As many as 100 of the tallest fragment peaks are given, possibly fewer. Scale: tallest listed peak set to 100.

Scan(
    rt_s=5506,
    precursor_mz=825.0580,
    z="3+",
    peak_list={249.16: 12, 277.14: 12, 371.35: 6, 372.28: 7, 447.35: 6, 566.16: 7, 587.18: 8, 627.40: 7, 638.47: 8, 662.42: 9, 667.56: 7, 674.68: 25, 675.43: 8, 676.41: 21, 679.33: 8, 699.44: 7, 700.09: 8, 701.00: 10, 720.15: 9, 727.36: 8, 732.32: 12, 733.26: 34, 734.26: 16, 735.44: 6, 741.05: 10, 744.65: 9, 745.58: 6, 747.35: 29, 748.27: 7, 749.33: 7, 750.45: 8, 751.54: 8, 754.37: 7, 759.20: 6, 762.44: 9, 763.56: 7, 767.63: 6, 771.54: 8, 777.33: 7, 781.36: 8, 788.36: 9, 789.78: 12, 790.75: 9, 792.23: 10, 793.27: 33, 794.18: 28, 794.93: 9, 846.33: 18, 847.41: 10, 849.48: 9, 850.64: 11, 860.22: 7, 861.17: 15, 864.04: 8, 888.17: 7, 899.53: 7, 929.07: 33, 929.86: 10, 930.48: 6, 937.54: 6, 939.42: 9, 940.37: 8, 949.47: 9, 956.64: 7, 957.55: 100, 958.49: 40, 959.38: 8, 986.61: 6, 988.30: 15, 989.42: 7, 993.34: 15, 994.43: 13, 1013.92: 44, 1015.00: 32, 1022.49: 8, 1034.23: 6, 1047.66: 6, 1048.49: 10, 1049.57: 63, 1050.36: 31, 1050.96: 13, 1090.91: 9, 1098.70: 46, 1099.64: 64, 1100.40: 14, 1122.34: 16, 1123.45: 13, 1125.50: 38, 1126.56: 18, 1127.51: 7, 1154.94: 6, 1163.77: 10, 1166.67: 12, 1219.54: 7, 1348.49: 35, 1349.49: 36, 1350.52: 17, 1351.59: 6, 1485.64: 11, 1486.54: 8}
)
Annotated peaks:
| m/z | ion |
|---|---|
| 249.16 | a2 |
| 277.14 | b2 |
| 587.18 | y5 |
| 674.68 | y11++ |
| 676.41 | b12++ or y17+++ |
| 700.09 | y18+++ |
| 733.26 | y19+++ |
| 741.05 | b13++ |
| 747.35 | y6 |
| 748.27 | y6 iso1 |
| 754.37 | b7 |
| 846.33 | y7 |
| 847.41 | y7 iso1 |
| 860.22 | y14++ |
| 864.04 | b15++ |
| 929.07 | y15++ |
| 957.55 | y16++ |
| 993.34 | y8 |
| 1013.92 | y17++ |
| 1049.57 | y18++ |
| 1098.70 | y19++ |
| 1122.34 | y9 |
| 1123.45 | y9 iso1 |
| 1125.50 | b10 |
| 1126.56 | b10 iso1 |
| 1348.49 | y11 |
| 1349.49 | y11 iso1 |
| 1485.64 | y12 |
| 1486.54 | y12 iso1 |
ID: YLVALGHAYHPEEFVC[Carbamidomethyl]SQC[Carbamidomethyl]GK[Label:13C(6)15N(2)]
Posterior probability: 0.99
Modified residues: carbamidomethylation on C16, carbamidomethylation on C19 and a heavy SILAC label on K21
Mass error: +3.1 ppm
Share of listed intensity explained: 47%
Bond coverage: 13 of 20
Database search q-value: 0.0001
Source protein: PDZ and LIM domain protein 7 (PDLIM7, Q9NR12)
Taxon: Homo sapiens
Precursor neutral mass: 2472.152 Da

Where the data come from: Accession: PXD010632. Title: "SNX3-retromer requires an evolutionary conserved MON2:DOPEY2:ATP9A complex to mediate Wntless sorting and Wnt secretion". The material is from Homo sapiens. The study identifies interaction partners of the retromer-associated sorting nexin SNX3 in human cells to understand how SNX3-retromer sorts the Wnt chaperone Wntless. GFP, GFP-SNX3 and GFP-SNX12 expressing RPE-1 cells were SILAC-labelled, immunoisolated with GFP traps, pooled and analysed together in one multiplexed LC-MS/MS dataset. The sample: strain: RPE-1; material: cell lysate; extract: GFP nanotrap immunoprecipitation; silac channels: GFP (light), GFP-SNX3 (medium), GFP-SNX12 (heavy). The peptides result from digestion with trypsin. Note that the data were acquired on LTQ Orbitrap Velos with CID fragmentation. Fragment tolerance: 0.5 m/z.